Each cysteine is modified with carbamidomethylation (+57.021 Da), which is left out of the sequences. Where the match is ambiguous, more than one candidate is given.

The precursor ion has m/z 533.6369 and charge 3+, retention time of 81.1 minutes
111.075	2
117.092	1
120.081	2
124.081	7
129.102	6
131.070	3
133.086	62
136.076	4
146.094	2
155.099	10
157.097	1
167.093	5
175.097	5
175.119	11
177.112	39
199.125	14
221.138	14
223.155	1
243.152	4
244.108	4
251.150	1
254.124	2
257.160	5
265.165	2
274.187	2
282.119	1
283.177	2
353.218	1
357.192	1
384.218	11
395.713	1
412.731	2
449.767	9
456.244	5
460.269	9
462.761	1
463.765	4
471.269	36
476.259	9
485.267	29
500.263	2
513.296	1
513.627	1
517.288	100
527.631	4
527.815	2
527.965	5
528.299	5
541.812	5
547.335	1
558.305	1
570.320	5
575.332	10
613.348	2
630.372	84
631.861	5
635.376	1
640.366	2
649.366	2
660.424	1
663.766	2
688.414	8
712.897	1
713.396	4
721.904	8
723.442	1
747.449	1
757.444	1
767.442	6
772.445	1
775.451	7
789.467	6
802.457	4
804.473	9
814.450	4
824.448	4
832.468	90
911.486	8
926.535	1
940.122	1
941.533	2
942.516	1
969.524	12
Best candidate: [Carbamyl]-LYRVISGHLGWVR (near certain)
Modified residues: carbamylation on the N-terminus; Precursor error: +3.0 ppm; Matched intensity: 66%; Bonds covered: 12 of 12; Taxon: Homo sapiens; Neutral mass: 1597.889 Da
Annotation: 175.119 y1 +R; 274.187 y2 +V; 460.269 y3 +W; 517.288 y4 +G; 630.372 y5 +L; 384.218 y6++ +H; 824.448 y7 +G; 412.731 y7++; 911.486 y8 +S; 456.244 y8++; 640.366 y11++ +RVI; 721.904 y12++ +Y; 157.097 b1 +[Carbamyl]-L; 476.259 b3 +YR; 575.332 b4 +V; 688.414 b5 +I; 775.451 b6 +S; 832.468 b7 +G; 969.524 b8 +H; 485.267 b8++; 541.812 b9++ +L; 570.320 b10++ +G; 712.897 b12++ +WV; 257.160 y2-NH3; 500.263 y4-NH3; 613.348 y5-NH3; 631.861 y11-NH3++; 713.396 y12-NH3++; 558.305 b4-NH3; 757.444 b6-H2O; 814.450 b7-H2O; 129.102 a1; 547.335 a4; 660.424 a5; 747.449 a6; 804.473 a7; 941.533 a8; 527.631 precursor-H2O+++; 527.965 precursor-NH3+++; 223.155 HL-CO internal; 244.108 GW internal; 251.150 HL internal; 282.119 SGH internal; 357.192 LGW internal; 136.076 Imm-Y; 528.299 precursor-NH3+++ iso1

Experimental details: The sample under study is from Homo sapiens. Conditions of this sample: strain: U2OS; treatment: hydroxyurea; time: 2 h; extract: His10-SUMO-2 conjugate purification (denaturing). Proteins were subjected to digestion with trypsin. These are HCD spectra.